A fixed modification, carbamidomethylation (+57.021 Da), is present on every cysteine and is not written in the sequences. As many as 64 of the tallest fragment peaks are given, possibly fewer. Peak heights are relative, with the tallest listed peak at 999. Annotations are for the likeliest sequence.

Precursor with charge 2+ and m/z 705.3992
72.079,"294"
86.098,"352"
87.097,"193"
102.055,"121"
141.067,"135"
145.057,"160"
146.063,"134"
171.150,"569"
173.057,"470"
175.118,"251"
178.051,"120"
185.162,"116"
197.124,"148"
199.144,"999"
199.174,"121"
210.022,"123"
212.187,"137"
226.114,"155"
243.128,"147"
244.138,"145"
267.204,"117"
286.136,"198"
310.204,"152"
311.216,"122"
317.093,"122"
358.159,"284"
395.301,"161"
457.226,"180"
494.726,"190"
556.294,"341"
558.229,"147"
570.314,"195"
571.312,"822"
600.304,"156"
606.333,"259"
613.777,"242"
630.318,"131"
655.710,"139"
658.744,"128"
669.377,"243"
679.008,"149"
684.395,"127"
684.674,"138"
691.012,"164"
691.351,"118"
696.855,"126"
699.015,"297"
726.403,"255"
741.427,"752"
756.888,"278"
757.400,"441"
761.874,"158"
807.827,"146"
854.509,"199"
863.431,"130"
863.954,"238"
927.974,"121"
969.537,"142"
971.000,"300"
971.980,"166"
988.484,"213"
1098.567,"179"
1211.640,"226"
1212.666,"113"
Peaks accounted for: 175.118 = y1; 571.312 = y5; 684.395 = y6; 741.427 = y7; 854.509 = y8; 969.537 = y9; 1098.567 = y10; 1211.640 = y11; 606.333 = y11^2+; 199.144 = b2; 556.294 = b5; 669.377 = b6; 726.403 = b7; 171.150 = a2; 286.136 = int DIG; 358.159 = int IED; 457.226 = int VIED; 72.079 = imm V; 86.098 = imm L/I; 102.055 = imm E
ID: VVIEDIGLPDAIR
Confidence: 99%
Modified residues: none; Elemental formula: C63H108N16O20; Calculated monoisotopic mass: 1408.7926 Da; Mass error: -6.2 ppm; Intensity explained: 47%; Backbone bonds with an ion: 8 of 12; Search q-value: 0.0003; Protein match: Potassium channel protein (pchB, I3R1Q8); Protein's organism: Haloferax mediterranei; Stretches of unproven order: P9-I12

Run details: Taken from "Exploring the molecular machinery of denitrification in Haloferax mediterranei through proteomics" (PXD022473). Organism: Haloferax mediterranei ATCC 33500. Sample details: strain: R-4 (ATCC 33500); material: membrane fraction (detergent micelles); genotype: wild type; treatment: anaerobic with 50 mM nitrate (denitrifying); time: 6 days anaerobic incubation; medium: 20% salt water with 0.5% yeast extract; extract: Triton X-100 solubilised membrane proteins; method: reversed-phase peptide LC, positive ESI QTOF, Auto MS/MS. Digested with trypsin. Acquired with CID fragmentation.